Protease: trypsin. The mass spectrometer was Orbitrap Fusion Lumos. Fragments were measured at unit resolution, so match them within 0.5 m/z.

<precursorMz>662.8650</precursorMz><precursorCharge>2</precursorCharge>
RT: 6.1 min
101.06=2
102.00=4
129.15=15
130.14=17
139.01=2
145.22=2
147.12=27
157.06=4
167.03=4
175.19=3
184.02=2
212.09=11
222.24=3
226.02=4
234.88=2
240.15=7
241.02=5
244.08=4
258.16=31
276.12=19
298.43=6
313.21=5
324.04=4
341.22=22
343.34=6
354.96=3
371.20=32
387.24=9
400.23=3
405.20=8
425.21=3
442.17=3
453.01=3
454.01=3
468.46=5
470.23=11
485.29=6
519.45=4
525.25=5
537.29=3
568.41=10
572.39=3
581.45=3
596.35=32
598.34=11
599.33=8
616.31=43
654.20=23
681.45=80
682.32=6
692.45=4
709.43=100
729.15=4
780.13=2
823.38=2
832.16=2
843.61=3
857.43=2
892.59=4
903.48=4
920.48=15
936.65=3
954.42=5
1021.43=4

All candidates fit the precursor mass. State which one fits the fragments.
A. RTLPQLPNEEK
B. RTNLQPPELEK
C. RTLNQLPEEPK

A fits best.

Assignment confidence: secure, 99%
What each peak is: 129.15 (a1), 130.14 (y1-NH3), 147.12 (y1), 240.15 (b2-H2O), 258.16 (b2), 276.12 (y2), 343.34 (a3), 371.20 (b3), 387.24 (y3-H2O), 405.20 (y3), 568.41 (a5), 596.35 (b5), 598.34 (y5-H2O), 616.31 (y5), 681.45 (a6), 692.45 (b6-NH3), 709.43 (b6), 857.43 (y7), 903.48 (b8-NH3), 920.48 (b8), 954.42 (y8)